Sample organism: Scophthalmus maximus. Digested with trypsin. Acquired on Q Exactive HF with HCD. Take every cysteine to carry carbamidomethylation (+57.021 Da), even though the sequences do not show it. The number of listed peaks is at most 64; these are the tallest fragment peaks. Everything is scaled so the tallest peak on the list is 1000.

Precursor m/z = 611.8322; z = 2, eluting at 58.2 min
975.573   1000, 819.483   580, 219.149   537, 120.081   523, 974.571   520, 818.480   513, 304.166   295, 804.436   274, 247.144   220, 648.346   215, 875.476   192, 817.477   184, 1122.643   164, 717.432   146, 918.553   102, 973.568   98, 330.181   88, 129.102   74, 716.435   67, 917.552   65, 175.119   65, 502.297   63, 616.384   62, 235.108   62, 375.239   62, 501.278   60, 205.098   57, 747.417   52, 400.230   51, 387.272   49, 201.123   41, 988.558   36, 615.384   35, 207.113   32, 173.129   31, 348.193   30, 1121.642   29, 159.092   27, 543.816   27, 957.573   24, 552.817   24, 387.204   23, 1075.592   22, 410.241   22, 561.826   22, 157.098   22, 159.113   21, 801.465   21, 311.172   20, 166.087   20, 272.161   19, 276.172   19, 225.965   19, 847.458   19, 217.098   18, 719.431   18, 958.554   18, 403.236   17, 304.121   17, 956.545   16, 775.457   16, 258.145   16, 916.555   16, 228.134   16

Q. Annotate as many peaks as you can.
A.
mz,ion
120.081,F immonium
175.119,y1
207.113,a2
217.098,b2-H2O
228.134,int(AGV)
235.108,b2
272.161,int(SLA)
330.181,b3-H2O
348.193,b3
400.230,y4
501.278,y5
648.346,y6
747.417,y7
804.436,y8
875.476,y9
988.558,y10
1075.592,y11

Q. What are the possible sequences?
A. FSLAGVFTPGAR (confidence 99%)
Looks chimeric with: VFGVTTLDIVR (2+), giving b2 247.144, b3 304.166, y3 387.272, b4 403.236, y4 502.297, y5 615.384, y6 716.435, y7 817.477, y9 973.568